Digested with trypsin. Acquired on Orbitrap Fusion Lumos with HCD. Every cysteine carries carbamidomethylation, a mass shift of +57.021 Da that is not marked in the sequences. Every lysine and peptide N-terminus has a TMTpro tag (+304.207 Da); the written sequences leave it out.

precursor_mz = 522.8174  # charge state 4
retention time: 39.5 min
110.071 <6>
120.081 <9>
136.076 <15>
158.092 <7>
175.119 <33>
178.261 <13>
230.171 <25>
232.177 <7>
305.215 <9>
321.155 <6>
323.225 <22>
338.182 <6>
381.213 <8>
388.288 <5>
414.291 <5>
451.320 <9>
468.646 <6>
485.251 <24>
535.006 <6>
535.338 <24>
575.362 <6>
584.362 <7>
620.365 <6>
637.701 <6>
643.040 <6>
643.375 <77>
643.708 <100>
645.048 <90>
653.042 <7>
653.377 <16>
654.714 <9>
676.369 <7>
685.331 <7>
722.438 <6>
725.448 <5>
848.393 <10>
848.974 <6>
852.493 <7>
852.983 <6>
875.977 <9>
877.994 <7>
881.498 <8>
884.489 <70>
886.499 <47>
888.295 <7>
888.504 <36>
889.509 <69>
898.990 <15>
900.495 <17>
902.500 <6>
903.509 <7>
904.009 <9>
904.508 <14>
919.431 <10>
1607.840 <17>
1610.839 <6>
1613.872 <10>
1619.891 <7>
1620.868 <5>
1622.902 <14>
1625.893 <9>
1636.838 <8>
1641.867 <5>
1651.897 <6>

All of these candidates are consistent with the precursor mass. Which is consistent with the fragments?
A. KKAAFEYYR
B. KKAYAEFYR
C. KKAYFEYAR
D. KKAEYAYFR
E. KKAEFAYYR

B, KKAYAEFYR.

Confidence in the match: 99%
Fragment annotation:
120.081  imm(F)
136.076  imm(Y)
158.092  y1-NH3
175.119  y1
305.215  cleaved tag
321.155  y2-NH3
338.182  y2
414.291  b3(3+)
468.646  b4(3+)
485.251  y3
535.338  b6(3+)
584.362  b7(3+)
676.369  y8(2+)
685.331  y5
848.393  y6
919.431  y7